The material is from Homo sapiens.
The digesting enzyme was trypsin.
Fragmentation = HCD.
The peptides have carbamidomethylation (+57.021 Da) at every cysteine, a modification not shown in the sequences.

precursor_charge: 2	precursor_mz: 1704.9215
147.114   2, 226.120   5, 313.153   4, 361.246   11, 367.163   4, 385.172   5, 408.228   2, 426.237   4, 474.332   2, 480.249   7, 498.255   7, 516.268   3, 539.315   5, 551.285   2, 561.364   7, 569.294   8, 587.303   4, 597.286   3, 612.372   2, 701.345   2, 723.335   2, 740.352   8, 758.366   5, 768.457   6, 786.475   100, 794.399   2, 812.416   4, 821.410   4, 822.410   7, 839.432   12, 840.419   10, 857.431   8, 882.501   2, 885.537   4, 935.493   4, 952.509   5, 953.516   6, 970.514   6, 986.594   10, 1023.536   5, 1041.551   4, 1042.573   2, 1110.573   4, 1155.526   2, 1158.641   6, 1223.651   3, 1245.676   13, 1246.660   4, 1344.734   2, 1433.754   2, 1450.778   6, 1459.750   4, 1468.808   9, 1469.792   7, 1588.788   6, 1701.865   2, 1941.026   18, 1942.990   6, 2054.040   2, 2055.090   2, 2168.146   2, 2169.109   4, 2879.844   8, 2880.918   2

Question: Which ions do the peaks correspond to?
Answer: [(147.11, "y1"), (226.12, "int. PQ"), (313.15, "int. PQS"), (361.25, "y3"), (385.17, "b4-H2O"), (426.24, "int. TVPQ"), (474.33, "y4"), (498.26, "b5-H2O"), (516.27, "b5"), (539.32, "int. PQSIL"), (561.36, "y5"), (569.29, "b6-H2O"), (587.30, "b6"), (597.29, "int. PAAIED"), (701.35, "b7"), (740.35, "b8-H2O"), (758.37, "b8"), (768.46, "y7-H2O"), (786.48, "y7"), (839.43, "b9-H2O"), (840.42, "b9-NH3"), (857.43, "b9"), (885.54, "y8"), (952.51, "b10-H2O"), (953.52, "b10-H2O isotope"), (970.51, "b10"), (986.59, "y9"), (1023.54, "b11-H2O"), (1041.55, "b11"), (1110.57, "b12-H2O"), (1158.64, "y11"), (1223.65, "b13-H2O"), (1245.68, "y12"), (1344.73, "y13"), (1450.78, "b15-H2O"), (1459.75, "y14"), (1468.81, "b15"), (1588.79, "y15"), (1701.87, "y16"), (1941.03, "y19"), (2168.15, "y21")]

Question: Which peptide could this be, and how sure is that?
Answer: {"EATTLANGVLASLNLPAAIEDVSGDTVPQSILTK": 0.99}

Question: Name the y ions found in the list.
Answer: y1, y3, y4, y5, y7, y8, y9, y11, y12, y13, y14, y15, y16, y19 and y21.

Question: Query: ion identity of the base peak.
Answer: m/z 786.475: y7, the last 7 residues (PQSILTK), charge 1+.

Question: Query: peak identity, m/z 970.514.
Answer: Peak at m/z 970.514, assigned b10: the first 10 residues (EATTLANGVL), charge 1+.

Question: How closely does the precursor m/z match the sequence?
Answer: Calculated m/z 1704.9090 implies an error of +7.3 ppm.